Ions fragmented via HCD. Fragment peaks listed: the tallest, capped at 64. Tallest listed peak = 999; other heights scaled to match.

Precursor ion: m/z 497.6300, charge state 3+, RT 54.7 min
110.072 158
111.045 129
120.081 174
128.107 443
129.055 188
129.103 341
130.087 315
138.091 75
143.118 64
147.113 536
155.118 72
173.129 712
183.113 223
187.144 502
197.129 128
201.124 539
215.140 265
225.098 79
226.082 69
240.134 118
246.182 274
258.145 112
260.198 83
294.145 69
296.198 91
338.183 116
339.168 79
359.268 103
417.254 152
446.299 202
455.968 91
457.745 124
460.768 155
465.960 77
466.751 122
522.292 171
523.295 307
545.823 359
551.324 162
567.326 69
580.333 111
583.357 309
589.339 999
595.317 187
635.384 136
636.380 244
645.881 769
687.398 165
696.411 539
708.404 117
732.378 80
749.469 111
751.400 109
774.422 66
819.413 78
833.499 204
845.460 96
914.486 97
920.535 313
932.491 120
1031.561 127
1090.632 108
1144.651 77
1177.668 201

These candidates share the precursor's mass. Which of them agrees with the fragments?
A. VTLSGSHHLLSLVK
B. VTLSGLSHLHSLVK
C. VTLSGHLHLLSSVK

Answer: B
Tally of matched b and y ions: 15 for A, 17 for B and 12 for C.

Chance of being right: 0.99
Annotation: {"147.113": "y1", "246.182": "y2", "359.268": "y3", "446.299": "y4", "583.357": "y5", "833.499": "y7", "417.254": "y7++", "920.535": "y8", "460.768": "y8++", "1090.632": "y10", "545.823": "y10++", "1177.668": "y11", "589.339": "y11++", "645.881": "y12++", "696.411": "y13++", "201.124": "b2", "523.295": "b10++", "129.103": "y1-H2O", "130.087": "y1-NH3", "215.140": "y4-NH3++", "580.333": "y11-H2O++", "687.398": "y13-H2O++", "183.113": "b2-H2O", "296.198": "b3-H2O", "173.129": "a2", "225.098": "int SH", "240.134": "int LSG-H2O", "258.145": "int LSG", "338.183": "int LSH", "110.072": "immonium H"}